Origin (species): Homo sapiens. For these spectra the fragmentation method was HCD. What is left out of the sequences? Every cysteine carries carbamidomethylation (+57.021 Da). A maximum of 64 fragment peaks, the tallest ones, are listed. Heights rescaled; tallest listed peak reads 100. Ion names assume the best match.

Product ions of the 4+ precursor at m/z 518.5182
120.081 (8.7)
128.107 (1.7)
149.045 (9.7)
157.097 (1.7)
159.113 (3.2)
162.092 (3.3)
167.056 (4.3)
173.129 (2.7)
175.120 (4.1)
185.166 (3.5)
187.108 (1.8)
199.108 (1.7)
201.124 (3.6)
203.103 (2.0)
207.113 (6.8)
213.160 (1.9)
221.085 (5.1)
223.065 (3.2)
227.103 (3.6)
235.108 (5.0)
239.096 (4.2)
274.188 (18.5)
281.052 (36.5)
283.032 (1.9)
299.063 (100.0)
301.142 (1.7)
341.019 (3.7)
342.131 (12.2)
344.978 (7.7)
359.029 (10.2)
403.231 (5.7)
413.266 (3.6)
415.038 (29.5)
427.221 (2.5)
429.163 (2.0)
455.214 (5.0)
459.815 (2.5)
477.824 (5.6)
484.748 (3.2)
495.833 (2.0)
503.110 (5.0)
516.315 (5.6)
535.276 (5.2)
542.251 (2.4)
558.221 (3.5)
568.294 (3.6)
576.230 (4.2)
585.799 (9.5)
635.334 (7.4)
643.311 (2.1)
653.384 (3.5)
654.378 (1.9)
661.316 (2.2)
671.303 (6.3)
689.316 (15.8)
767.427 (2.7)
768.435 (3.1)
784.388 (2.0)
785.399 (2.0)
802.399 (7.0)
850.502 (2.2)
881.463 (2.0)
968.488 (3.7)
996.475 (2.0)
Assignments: 175.12 is y1 +R | 274.19 is y2 +V | 403.23 is y3 +E | 516.32 is y4 +I | 653.38 is y5 +H | 767.43 is y6 +N | 881.46 is y7 +N | 968.49 is y8 +S | 484.75 is y8^2+ | 535.28 is y9^2+ +T | 585.80 is y10^2+ +T | 635.33 is y11^2+ +V | 235.11 is b2 +FS | 576.23 is b5 +PED | 689.32 is b6 +I | 802.40 is b7 +I | 558.22 is b5-H2O | 671.30 is b6-H2O | 784.39 is b7-H2O | 207.11 is a2 | 661.32 is a6 | 342.13 is int. PED | 429.16 is int. SPED | 455.21 is int. PEDI | 120.08 is imm F
Call: FSPEDIIVTTSNNHIEVR [99%]
Mods: none
Calculated monoisotopic mass: 2070.0382 Da
Mass error: +2.7 ppm
Backbone bonds with an ion: 14 of 17
Taxon: Homo sapiens
Neutral mass: 2070.044 Da
Residues whose order the peaks leave open: F1-S2, P3-D5